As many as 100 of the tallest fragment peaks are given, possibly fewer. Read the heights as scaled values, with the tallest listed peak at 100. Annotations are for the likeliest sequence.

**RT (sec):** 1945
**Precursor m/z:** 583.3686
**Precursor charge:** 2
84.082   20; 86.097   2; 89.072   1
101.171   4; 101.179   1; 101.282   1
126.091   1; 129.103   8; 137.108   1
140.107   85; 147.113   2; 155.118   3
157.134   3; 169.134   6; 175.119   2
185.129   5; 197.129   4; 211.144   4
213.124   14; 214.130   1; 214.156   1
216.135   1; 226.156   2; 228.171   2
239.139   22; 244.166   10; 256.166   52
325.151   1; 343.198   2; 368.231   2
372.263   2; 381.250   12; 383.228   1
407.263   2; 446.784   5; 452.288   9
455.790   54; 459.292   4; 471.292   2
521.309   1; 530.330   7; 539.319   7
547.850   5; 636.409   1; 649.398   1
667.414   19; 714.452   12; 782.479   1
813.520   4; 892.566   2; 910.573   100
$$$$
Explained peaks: 147.113 y_1, 244.166 y_2, 372.263 y_3, 459.292 y_4, 530.330 y_5, 714.452 y_6, 813.520 y_7, 407.263 y_7++, 910.573 y_8, 455.790 y_8++, 547.850 y_9++, 256.166 b_2, 452.288 b_4, 636.409 b_5, 129.103 y_1-H2O, 226.156 y_2-H2O, 892.566 y_8-H2O, 446.784 y_8-H2O++, 239.139 b_2-NH3, 228.171 a_2, 169.134 internal-PV-CO, 197.129 internal-PV, 216.135 internal-SK, 343.198 internal-K[+56.0262]AS, 381.250 internal-K[+56.0262]PV, 471.292 internal-K[+56.0262]ASK, 539.319 internal-PVK[+56.0262]AS, 667.414 internal-PVK[+56.0262]ASK, 84.082 Imm-K-NH3
Best match: AK[+56.0262]PVK[+56.0262]ASKPK
Confidence in the match: 0.90
Elemental formula: C54H96N14O14; Calculated monoisotopic mass: 1164.7230 Da; Precursor mass error: -0.3 ppm; Share of listed intensity explained: 73%; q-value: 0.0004; Measured neutral mass: 1164.723 Da

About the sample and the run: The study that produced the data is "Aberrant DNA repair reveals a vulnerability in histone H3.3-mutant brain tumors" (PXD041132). This sample is of Homo sapiens origin. Conditions of this sample: strain: U2OS; material: cells (histone gel bands from total extract). Protein cleavage by trypsin. Fragmentation: HCD; instrument: Q Exactive HF.